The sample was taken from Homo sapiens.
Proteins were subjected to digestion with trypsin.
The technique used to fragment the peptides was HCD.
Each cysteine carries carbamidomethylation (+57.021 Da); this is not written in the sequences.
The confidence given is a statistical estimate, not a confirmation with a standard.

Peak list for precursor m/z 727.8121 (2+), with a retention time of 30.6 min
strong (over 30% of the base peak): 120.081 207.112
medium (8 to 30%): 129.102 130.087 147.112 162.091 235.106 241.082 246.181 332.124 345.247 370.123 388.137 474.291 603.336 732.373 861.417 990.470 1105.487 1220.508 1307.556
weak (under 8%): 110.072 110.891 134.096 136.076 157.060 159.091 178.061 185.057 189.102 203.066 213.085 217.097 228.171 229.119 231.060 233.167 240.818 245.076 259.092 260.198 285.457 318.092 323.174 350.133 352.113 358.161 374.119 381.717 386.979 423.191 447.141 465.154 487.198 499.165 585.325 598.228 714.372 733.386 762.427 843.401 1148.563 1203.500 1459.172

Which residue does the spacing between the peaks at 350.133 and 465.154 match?
Gap of 115.021 observed, consistent with residue mass 115.027 for aspartate (D).

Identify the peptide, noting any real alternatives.
FSDDEEEEEVVK
Confidence: near certain, 99%

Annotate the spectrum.
imm(F) 120.08
y1-18 129.10
y1-17 130.09
y1 147.11
internal SD-18 185.06
internal SD 203.07
a2 207.11
b2-18 217.10
y2-18 228.17
internal EV 229.12
internal DD 231.06
b2 235.11
internal EE-18 241.08
internal DE 245.08
y2 246.18
internal EE 259.09
internal SDD 318.09
b3-18 332.12
y3 345.25
b3 350.13
internal EEV 358.16
internal EEE-18 370.12
internal DEE 374.12
internal EEE 388.14
b4 465.15
y4 474.29
y5-18 585.33
y5 603.34
y6-18 714.37
y6 732.37
y7-18 843.40
y7 861.42
y8 990.47
y9 1105.49
y10-17 1203.50
y10 1220.51
y11 1307.56

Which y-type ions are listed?
y1, y2, y3, y4, y5, y6, y7, y8, y9, y10 and y11.